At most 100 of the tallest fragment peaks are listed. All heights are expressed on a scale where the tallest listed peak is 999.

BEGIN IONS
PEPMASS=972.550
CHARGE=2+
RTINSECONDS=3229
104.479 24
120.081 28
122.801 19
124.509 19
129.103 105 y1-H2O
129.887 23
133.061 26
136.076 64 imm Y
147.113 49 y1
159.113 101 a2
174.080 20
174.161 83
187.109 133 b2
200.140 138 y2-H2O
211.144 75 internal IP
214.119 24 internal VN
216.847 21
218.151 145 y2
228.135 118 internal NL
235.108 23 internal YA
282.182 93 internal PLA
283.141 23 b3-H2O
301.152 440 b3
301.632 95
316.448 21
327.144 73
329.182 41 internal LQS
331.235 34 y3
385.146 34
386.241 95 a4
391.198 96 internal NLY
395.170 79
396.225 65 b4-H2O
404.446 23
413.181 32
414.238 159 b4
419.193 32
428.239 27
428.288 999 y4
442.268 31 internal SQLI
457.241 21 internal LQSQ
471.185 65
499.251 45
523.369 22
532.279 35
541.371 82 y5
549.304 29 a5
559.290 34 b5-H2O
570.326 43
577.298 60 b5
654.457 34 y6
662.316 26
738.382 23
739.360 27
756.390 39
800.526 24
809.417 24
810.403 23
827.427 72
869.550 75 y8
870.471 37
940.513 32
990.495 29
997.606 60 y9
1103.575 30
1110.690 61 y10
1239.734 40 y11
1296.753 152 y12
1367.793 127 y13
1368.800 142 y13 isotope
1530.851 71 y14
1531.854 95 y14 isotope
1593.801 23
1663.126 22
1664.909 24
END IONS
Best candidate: SVNLYAGELQSQLIPLAK, probable, 90%
Elemental formula: C88H146N22O27 | Intensity explained: 75% | Backbone bonds with an ion: 15 of 17 | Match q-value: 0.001 | Observed mass: 1943.085 Da | Stretches of unproven order: S1-V2, S11-Q12

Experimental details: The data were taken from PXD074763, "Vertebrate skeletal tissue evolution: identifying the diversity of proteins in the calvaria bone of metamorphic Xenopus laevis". organism=Xenopus laevis. The sample: material: calvaria bone (frontoparietal); time: stage NF60 (metamorphic tadpole). Peptides were generated by digestion with trypsin. The peptide ions were fragmented by HCD; the mass spectrometer was Q Exactive HF-X.